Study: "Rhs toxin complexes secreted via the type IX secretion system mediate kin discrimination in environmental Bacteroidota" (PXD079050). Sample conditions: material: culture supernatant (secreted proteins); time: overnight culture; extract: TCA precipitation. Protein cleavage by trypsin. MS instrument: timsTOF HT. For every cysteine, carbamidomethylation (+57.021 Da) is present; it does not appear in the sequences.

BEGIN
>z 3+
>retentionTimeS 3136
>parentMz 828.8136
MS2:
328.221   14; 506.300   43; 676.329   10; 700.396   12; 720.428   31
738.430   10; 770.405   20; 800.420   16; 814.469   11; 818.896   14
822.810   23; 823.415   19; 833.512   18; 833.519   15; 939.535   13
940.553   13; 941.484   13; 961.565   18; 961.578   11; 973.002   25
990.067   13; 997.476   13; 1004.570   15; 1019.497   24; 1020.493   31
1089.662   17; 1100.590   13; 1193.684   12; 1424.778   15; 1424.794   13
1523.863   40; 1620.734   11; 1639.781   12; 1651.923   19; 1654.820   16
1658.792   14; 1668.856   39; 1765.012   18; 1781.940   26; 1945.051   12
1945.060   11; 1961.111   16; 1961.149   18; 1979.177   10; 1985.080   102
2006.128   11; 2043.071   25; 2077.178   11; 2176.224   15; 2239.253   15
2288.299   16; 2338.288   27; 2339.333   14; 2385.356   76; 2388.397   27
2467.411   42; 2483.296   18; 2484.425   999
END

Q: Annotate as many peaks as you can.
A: 506.300 -> y4, 720.428 -> y6, 738.430 -> y13++, 822.810 -> precursor-H2O+++, 833.512 -> y7, 939.535 -> b17++, 961.565 -> y8, 990.067 -> b18++, 1089.662 -> y9, 1193.684 -> b11, 1523.863 -> b14, 1651.923 -> b15, 1765.012 -> b16, 1961.111 -> b18-H2O, 2239.253 -> b20, 2288.299 -> y20, 2338.288 -> b21, 2385.356 -> y21, 2484.425 -> precursor

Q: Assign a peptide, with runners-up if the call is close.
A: VPIGIRFPELASDKQLLTPYVK, probability 99%

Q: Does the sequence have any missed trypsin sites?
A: Yes, 2: after R6 and K14.

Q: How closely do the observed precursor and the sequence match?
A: Error +1.5 ppm vs. calculated m/z 828.8123.

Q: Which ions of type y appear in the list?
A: y4, y6, y7, y8, y9, y13, y20 and y21.